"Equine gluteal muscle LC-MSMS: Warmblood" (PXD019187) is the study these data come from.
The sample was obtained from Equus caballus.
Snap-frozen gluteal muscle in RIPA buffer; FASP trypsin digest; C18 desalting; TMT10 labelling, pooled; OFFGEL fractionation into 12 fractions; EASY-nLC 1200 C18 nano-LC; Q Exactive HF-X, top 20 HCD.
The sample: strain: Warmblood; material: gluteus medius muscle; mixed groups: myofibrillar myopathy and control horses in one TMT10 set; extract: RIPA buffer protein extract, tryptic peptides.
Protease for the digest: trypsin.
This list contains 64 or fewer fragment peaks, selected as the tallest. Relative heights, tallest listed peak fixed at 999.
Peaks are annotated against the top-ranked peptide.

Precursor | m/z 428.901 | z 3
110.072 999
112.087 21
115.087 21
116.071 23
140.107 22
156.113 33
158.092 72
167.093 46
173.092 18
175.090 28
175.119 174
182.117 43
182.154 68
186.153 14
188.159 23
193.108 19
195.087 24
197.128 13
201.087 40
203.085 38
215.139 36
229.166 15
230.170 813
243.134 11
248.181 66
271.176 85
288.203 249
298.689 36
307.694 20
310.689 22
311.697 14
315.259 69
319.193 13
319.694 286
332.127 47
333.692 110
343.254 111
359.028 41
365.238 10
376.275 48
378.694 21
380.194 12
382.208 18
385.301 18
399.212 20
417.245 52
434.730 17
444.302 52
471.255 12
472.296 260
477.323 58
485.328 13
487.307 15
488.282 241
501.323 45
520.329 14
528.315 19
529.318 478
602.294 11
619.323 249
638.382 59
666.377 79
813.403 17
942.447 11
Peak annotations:
110.072 → H immonium
230.170 → whole tag
529.318 → b3+
472.296 → b2+
288.203 → y2+
619.323 → y5+
488.282 → y4+
175.119 → y1+
343.254 → b1+
333.692 → b4++
271.176 → y2-NH3+
666.377 → b4+
158.092 → y1-NH3+
315.259 → a1+
638.382 → a4+
417.245 → y3+
444.302 → a2+
332.127 → MAE internal
167.093 → GH-CO internal
501.323 → a3+
201.087 → AE internal
203.085 → MA internal
215.139 → EL-CO internal
175.090 → MA-CO internal
195.087 → GH internal
378.694 → y6++
112.087 → R-NH3 immonium
399.212 → b5++
173.092 → AE-CO internal
434.730 → b6++
813.403 → y7+
471.255 → y4-NH3+
243.134 → EL internal
942.447 → y8+
602.294 → y5-NH3+
Proposed peptide: (+229.16)-LEGHMAELR
Confidence: firm
Modified residues: a TMT 6/10/11-plex tag on the N-terminus
Chemical formula: C52[13C]4H94N15[15N]O16S
Matched intensity: 82%
Bonds covered: 8 of 8
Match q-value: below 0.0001
Organism: Equus caballus
Measured neutral mass: 1283.681 Da
Residues whose order the peaks leave open: none